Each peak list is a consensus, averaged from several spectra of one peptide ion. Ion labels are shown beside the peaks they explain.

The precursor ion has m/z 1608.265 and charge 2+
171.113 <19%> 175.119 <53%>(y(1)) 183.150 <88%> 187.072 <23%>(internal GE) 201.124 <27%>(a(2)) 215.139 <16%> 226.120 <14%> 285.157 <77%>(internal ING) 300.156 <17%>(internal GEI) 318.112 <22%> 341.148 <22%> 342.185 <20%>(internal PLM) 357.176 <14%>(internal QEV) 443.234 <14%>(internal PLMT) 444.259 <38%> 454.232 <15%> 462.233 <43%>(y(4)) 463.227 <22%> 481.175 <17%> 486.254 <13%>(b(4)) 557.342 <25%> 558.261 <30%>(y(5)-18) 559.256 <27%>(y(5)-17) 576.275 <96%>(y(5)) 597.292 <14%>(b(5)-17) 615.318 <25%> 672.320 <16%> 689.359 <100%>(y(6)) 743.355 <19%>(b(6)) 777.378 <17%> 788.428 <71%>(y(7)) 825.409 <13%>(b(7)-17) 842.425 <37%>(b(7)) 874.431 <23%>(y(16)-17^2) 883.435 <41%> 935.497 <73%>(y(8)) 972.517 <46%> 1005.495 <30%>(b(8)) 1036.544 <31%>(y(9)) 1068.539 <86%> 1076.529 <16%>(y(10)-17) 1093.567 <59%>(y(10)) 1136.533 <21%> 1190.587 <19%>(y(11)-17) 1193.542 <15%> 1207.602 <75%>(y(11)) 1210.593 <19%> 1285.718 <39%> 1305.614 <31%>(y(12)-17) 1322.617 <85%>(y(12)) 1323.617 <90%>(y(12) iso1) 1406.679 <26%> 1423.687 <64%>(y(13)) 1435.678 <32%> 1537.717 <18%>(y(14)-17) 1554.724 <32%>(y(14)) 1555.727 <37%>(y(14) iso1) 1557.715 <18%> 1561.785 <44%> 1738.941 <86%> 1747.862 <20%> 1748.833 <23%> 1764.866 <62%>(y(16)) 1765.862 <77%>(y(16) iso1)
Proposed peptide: DIKEQEVYM[Oxidation]GEIPLMTDNGTFVINGTER
Reliability: fairly high
Lower-ranked matches: DIKEQEVYMGEIPLM[Oxidation]TDNGTFVINGTER - very low
PTMs: oxidation on M9
Share of listed intensity explained: 64%
Cleavages seen: 17 of 27
From protein: DNA-directed RNA polymerase subunit beta (rpoB, P0A8V2)
Location: 116-143
Taxon: Escherichia coli

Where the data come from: The sample originates from Escherichia coli. Fragmentation by HCD.